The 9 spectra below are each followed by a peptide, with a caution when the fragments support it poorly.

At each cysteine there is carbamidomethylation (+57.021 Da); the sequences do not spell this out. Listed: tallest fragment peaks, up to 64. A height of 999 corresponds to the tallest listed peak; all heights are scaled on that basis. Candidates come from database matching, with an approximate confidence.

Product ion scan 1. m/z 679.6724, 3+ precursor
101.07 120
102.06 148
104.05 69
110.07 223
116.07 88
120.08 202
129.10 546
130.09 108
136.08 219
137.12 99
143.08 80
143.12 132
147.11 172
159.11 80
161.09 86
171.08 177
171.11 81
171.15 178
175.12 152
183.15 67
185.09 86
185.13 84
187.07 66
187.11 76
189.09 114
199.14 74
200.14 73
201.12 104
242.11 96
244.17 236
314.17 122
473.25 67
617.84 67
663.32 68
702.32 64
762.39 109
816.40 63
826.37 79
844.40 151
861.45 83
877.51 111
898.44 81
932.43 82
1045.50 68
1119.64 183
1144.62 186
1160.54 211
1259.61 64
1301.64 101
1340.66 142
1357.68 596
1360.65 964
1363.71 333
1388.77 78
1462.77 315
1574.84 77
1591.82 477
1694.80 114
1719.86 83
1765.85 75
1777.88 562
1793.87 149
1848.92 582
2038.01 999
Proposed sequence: STAGEEVEDLEPLAAGHRR
Chance of being right: 0.99
Mods: none
Residues whose order the peaks leave open: S1-T2, G4-E5, L10-E11, P12-R18
Annotation:
  175.12 y1
  877.51 y8
  1119.64 y10
  617.84 y11 2+
  1363.71 y12
  1462.77 y13
  1591.82 y14
  1777.88 y16
  1848.92 y17
  189.09 b2
  171.08 b2-H2O
  242.11 b3-H2O
  161.09 a2
  102.06 imm E
  110.07 imm H

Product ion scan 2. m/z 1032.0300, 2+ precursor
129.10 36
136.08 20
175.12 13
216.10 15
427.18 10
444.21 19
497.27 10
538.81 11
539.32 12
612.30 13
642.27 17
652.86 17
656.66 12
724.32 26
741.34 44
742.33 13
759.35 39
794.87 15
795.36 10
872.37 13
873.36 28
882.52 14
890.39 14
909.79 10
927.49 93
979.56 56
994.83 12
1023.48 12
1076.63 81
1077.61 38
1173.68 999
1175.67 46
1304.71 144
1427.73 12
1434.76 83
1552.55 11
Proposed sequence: TNLDESVMPPPPPQTGVKR
Chance of being right: 0.90
Mods: none
Residues whose order the peaks leave open: T1-N2, L3-D4, E5-V7, P12-K18
Annotation:
  175.12 y1
  882.52 y8
  979.56 y9
  1076.63 y10
  538.81 y10 2+
  1173.68 y11
  1304.71 y12
  652.86 y12 2+
  216.10 b2
  444.21 b4
  759.35 b7
  890.39 b8
  427.18 b4-NH3
  642.27 b6-H2O
  741.34 b7-H2O
  742.33 b7-NH3
  872.37 b8-H2O
  873.36 b8-NH3

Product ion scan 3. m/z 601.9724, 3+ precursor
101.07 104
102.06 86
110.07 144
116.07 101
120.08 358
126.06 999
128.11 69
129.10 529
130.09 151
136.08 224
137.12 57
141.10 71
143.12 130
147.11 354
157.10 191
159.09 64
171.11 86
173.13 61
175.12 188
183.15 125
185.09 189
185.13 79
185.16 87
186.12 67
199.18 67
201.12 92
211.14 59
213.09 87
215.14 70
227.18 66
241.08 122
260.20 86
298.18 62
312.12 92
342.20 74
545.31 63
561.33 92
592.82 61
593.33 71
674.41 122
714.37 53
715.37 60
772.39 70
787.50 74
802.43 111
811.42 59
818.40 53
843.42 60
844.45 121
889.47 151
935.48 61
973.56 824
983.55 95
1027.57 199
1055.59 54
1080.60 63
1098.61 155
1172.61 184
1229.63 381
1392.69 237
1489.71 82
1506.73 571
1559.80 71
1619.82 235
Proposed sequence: SPINYGPWSKEEIQR
Chance of being right: 0.99
Mods: none
Residues whose order the peaks leave open: S1-P2, P7-W8, K10-E11, E12-Q14
Annotation:
  175.12 y1
  545.31 y4
  802.43 y6
  889.47 y7
  1172.61 y9
  1229.63 y10
  1392.69 y11
  1506.73 y12
  1619.82 y13
  185.09 b2
  298.18 b3
  1489.71 y12-NH3
  157.10 a2
  101.07 imm Q
  102.06 imm E
  136.08 imm Y
  159.09 imm W

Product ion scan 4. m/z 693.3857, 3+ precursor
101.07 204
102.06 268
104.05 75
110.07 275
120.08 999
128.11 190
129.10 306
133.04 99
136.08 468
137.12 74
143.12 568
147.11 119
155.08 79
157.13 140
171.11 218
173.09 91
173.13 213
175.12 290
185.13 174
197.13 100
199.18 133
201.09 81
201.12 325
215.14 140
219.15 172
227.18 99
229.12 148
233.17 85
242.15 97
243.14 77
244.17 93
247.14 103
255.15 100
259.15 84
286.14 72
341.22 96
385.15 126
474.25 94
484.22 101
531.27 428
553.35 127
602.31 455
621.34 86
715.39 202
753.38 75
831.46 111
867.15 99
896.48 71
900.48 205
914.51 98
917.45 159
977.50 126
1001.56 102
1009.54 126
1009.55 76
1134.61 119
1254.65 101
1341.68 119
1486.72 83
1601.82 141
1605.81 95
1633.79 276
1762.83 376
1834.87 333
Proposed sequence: RPGPNVPPVYGLEVSDLLR
Chance of being right: 0.45
Lower-ranked matches: none of these (prob. 0.55)
Annotation:
  175.12 y1
  831.46 y7
  1001.56 y9
  621.34 b6
  914.51 b9
  1134.61 b11
  102.06 imm E
  136.08 imm Y

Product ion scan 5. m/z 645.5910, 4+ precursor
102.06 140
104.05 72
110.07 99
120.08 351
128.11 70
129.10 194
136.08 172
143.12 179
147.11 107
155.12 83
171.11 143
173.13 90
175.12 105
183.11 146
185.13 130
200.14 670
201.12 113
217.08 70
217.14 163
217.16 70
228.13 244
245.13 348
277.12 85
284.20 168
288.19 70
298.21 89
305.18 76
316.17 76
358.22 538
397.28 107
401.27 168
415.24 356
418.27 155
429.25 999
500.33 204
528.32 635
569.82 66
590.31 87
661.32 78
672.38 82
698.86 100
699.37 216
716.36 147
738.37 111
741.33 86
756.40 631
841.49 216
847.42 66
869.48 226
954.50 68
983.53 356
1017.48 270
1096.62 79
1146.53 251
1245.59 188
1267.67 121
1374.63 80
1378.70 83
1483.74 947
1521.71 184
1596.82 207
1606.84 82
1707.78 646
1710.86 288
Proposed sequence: LRAQTEGINISEEALNHLGDIGTK
Chance of being right: 0.99
Mods: none
Residues whose order the peaks leave open: L1-E6, A14-L15, N16-L18, G19-D20, G22-T23
Annotation:
  147.11 y1
  305.18 y3
  418.27 y4
  590.31 y6
  954.50 y9
  569.82 y11 2+
  1267.67 y12
  698.86 y13 2+
  1483.74 y14
  1596.82 y15
  1710.86 y16
  699.37 b6
  756.40 b7
  869.48 b8
  983.53 b9
  1096.62 b10
  129.10 y1-H2O
  201.12 y4-NH3 2+
  1378.70 y13-H2O
  847.42 y16-NH3 2+
  841.49 a8
  102.06 imm E
  110.07 imm H

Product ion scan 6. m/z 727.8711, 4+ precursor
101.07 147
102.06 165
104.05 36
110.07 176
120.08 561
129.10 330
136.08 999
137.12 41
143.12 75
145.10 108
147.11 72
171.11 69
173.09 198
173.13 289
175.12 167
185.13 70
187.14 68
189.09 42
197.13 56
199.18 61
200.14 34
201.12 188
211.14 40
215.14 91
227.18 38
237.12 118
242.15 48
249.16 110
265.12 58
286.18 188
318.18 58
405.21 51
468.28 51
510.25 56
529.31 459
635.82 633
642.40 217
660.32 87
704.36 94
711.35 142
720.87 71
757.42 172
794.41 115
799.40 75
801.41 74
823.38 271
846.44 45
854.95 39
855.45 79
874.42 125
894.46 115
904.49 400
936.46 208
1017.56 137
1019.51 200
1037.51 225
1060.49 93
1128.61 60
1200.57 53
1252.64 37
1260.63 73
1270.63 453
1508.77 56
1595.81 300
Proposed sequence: SSEKLDYITYLSTFDQLFDIPKER
Chance of being right: 0.99
Mods: none
Residues whose order the peaks leave open: S1-D6, D15-Q16, P21-E23
Annotation:
  175.12 y1
  529.31 y4
  642.40 y5
  757.42 y6
  904.49 y7
  1017.56 y8
  1260.63 y10
  704.36 y11 2+
  1508.77 y12
  1595.81 y13
  854.95 y14 2+
  660.32 b6
  823.38 b7
  936.46 b8
  1037.51 b9
  1200.57 b10
  1128.61 y9-NH3
  846.44 y14-NH3 2+
  1019.51 b9-H2O
  510.25 b9-H2O 2+
  173.13 int. LS-CO
  187.14 int. IT-CO
  189.09 int. ST
  197.13 int. IT-H2O
  201.12 int. LS
  211.14 int. IP
  215.14 int. IT
  237.12 int. TY-CO
  242.15 int. QL
  265.12 int. TY
  468.28 int. IPKE
  101.07 imm Q
  102.06 imm E
  120.08 imm F
  136.08 imm Y

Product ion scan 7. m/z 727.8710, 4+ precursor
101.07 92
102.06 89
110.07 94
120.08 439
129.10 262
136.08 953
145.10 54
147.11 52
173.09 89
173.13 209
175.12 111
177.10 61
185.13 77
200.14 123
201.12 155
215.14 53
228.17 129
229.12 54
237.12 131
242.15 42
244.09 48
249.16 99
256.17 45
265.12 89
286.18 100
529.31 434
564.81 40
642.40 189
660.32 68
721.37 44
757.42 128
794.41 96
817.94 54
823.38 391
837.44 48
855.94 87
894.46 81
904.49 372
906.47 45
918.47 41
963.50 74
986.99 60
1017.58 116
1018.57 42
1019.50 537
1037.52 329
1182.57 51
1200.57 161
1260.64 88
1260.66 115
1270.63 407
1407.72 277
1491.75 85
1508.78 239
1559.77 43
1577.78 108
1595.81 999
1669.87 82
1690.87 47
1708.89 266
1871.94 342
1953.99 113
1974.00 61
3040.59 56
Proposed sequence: SSEKLDYITYLSTFDQLFDIPKER
Chance of being right: 0.99
Mods: none
Residues whose order the peaks leave open: S1-D6, I8-T9, D15-Q16, P21-E23
Annotation:
  175.12 y1
  529.31 y4
  642.40 y5
  757.42 y6
  904.49 y7
  1017.58 y8
  1260.66 y10
  1407.72 y11
  1508.78 y12
  1595.81 y13
  1708.89 y14
  1871.94 y15
  660.32 b6
  823.38 b7
  1037.52 b9
  1200.57 b10
  564.81 y9-NH3 2+
  1491.75 y12-NH3
  1577.78 y13-H2O
  1690.87 y14-H2O
  918.47 b8-H2O
  1019.50 b9-H2O
  1182.57 b10-H2O
  173.13 int. LS-CO
  201.12 int. LS
  215.14 int. IT
  229.12 int. LD
  237.12 int. TY-CO
  242.15 int. QL
  244.09 int. DQ
  265.12 int. TY
  101.07 imm Q
  102.06 imm E
  120.08 imm F
  136.08 imm Y

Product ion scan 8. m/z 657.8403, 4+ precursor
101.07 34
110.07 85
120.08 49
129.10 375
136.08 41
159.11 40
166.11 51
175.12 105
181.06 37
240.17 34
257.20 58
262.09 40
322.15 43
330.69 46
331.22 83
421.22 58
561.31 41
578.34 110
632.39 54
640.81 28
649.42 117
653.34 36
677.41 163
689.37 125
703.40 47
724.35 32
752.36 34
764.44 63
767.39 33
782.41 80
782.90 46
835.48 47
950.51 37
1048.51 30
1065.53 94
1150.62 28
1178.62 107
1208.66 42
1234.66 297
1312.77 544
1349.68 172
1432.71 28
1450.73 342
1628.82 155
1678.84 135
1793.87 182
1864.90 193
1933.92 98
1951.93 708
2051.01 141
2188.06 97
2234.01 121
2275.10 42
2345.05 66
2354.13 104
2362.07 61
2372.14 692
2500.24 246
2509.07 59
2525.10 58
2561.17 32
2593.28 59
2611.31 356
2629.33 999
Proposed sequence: KKPSHVSADDLTDGFILDKDDRR
Chance of being right: 0.99
Mods: none
Residues whose order the peaks leave open: G14-D18, K19-D21
Annotation:
  175.12 y1
  331.22 y2
  166.11 y2 2+
  689.37 y5
  1234.66 y10
  1349.68 y11
  1450.73 y12
  782.41 y13 2+
  1678.84 y14
  1793.87 y15
  1864.90 y16
  1951.93 y17
  2051.01 y18
  2188.06 y19
  2275.10 y20
  2372.14 y21
  2500.24 y22
  257.20 b2
  129.10 b2 2+
  578.34 b5
  677.41 b6
  764.44 b7
  835.48 b8
  950.51 b9
  1065.53 b10
  1178.62 b11
  1432.71 y12-H2O
  1933.92 y17-H2O
  2354.13 y21-H2O
  240.17 b2-NH3
  561.31 b5-NH3
  330.69 b6-NH3 2+
  1048.51 b10-NH3
  649.42 a6
  1150.62 a11
  653.34 p-H2O 4+
  322.15 int. PSH
  421.22 int. PSHV
  110.07 imm H
  120.08 imm F

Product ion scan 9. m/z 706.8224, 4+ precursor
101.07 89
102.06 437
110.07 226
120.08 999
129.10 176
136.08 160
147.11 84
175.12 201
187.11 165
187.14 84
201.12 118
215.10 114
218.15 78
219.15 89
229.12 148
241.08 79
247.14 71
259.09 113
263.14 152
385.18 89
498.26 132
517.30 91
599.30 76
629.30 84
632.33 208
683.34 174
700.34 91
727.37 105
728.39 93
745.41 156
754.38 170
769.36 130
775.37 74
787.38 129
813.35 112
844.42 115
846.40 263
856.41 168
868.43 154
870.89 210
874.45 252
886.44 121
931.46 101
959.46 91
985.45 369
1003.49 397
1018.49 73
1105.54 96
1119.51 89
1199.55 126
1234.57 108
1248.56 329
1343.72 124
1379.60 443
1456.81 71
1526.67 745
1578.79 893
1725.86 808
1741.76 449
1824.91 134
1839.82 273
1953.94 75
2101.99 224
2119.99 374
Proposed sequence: TPGEITQEEVDVFMECLYSHFHR
Chance of being right: 0.98
Mods: only the fixed ones
Residues whose order the peaks leave open: T1-I5, C16-L17, S19-H22
Annotation:
  175.12 y1
  683.34 y5
  846.40 y6
  1119.51 y8
  1248.56 y9
  1379.60 y10
  1526.67 y11
  870.89 y13 2+
  1839.82 y14
  498.26 b5
  599.30 b6
  727.37 b7
  856.41 b8
  985.45 b9
  1199.55 b11
  101.07 imm Q
  102.06 imm E
  110.07 imm H
  120.08 imm F
  136.08 imm Y

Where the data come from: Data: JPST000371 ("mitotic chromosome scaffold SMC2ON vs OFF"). The biological source of the sample is Gallus gallus. The study compares the protein composition of mitotic chromosome scaffolds from chicken cells with the condensin subunit SMC2 switched on or off. It uses SILAC labelling so that both conditions are mixed and quantified within the same runs. Protease: trypsin. Instrument used: LTQ Orbitrap Velos.